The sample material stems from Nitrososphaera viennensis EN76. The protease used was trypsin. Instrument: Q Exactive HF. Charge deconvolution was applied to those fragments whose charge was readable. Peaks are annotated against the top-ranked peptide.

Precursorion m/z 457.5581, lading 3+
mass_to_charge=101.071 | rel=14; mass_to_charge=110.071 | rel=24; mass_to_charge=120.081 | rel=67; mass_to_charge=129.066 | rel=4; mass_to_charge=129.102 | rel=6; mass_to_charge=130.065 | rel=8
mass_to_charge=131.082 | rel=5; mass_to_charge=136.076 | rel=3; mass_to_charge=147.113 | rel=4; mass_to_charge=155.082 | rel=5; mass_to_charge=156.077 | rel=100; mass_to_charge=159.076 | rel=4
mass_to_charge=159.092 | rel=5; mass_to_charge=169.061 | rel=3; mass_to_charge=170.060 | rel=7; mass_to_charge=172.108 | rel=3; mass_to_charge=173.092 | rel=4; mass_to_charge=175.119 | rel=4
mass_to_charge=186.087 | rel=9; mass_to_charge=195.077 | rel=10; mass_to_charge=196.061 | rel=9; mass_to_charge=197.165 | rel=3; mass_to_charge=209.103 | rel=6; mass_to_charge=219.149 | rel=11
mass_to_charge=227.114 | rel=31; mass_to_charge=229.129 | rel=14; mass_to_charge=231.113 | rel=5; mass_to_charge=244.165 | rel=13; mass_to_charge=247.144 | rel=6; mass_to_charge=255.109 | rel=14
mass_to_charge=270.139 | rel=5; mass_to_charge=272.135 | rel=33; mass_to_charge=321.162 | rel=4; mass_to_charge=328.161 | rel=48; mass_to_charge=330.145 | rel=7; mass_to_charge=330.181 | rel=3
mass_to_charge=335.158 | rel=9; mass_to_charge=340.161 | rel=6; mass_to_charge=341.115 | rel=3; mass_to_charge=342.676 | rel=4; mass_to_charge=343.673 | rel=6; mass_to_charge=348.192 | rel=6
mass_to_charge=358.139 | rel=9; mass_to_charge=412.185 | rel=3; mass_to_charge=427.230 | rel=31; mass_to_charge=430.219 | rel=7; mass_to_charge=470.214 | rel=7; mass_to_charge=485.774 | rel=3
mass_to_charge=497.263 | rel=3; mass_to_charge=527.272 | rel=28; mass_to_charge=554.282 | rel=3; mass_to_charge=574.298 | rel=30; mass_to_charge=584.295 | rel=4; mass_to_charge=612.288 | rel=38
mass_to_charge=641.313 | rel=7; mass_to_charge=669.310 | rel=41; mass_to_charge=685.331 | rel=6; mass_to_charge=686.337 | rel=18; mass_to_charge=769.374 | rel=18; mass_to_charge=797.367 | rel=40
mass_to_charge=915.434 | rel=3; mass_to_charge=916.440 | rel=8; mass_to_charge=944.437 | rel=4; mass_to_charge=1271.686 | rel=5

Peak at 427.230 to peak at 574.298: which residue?
The step is 147.068; phenylalanine (F) has residue mass 147.068 and matches it.

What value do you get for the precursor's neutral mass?
That works out to 1369.652 Da: (m/z − 1.00728) × 3.

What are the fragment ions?
y(1)+ at 156.077 | y(2)+ at 227.114 | y(3)+ at 328.161 | y(4)+ at 427.230 | y(5)+ at 574.298 | b(2)+ at 272.135 | b(5)+ at 612.288 | b(6)+ at 669.310 | b(6)++ at 335.158 | b(7)+ at 797.367 | b(8)+ at 944.437 | y(2)-H2O+ at 209.103 | y(6)-NH3+ at 685.331 | y(6)-H2O++ at 342.676 | b(2)-NH3+ at 255.109 | a(3)+ at 430.219 | a(5)+ at 584.295 | a(6)+ at 641.313 | a(7)+ at 769.374 | a(8)+ at 916.440 | PG internal at 155.082 | TA internal at 173.092 | GQ internal at 186.087 | FV-CO internal at 219.149 | FV internal at 247.144 | FVT-H2O internal at 330.181 | PGGQ internal at 340.161 | FVT internal at 348.192 | RWPG internal at 497.263 | Q immonium at 101.071 | H immonium at 110.071 | F immonium at 120.081 | W immonium at 159.092

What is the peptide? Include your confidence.
DRWPGGQFVTAH
P(correct): 0.99
Close rivals: none found